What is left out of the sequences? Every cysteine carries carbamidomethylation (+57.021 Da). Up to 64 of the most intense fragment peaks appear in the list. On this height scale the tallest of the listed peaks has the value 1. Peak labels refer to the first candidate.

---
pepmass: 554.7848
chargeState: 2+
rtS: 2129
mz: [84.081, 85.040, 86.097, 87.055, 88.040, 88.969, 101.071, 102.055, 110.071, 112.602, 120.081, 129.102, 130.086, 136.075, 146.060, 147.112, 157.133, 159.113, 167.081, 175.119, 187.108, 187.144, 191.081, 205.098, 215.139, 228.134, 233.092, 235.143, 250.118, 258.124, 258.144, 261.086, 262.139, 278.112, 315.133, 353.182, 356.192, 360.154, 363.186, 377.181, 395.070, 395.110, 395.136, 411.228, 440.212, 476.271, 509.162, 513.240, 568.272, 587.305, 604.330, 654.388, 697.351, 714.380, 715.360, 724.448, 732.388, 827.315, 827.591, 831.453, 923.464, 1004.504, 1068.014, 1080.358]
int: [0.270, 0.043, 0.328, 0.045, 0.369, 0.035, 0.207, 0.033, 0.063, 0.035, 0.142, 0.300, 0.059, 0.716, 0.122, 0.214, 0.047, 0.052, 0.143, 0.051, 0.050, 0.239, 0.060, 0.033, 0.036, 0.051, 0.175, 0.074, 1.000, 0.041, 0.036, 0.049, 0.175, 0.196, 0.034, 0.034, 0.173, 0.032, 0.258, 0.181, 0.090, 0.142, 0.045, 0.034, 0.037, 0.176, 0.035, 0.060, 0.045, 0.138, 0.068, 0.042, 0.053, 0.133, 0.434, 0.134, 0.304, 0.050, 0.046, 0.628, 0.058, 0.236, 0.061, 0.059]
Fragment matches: 250.118 a2; 136.075 Imm-Y; 831.453 y7; 715.360 y6-17; 88.040 Imm-D; 86.097 Imm-L/I; 732.388 y6; 129.102 y1-18; 84.081 Imm-K-17; 363.186 y3; 187.144 internal IT-28; 147.112 y1; 101.071 Imm-Q; 278.112 b2; 377.181 b3; 476.271 y4; 262.139 y2; 356.192 internal VQQ; 587.305 y5-17; 714.380 y6-18; 604.330 y5; 130.086 y1-17; 228.134 internal VQ; 261.086 b2-17; 87.055 a1; 215.139 internal IT; 360.154 b3-17
Peptide call: NYVQQITDK, firm
Modified residues: none
Chemical formula: C48H77N13O17
Precursor error: -0.9 ppm
Share of listed intensity explained: 73%
Bond coverage: 7 of 8
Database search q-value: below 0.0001
Species: Schistosoma mansoni
Neutral mass: 1107.555 Da

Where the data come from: The biological material was derived from Schistosoma mansoni. Recorded for this sample: material: esophageal fragment of adult worm; time: adult, 45 days after mouse infection. The protease used was trypsin. MS instrument: Q Exactive HF.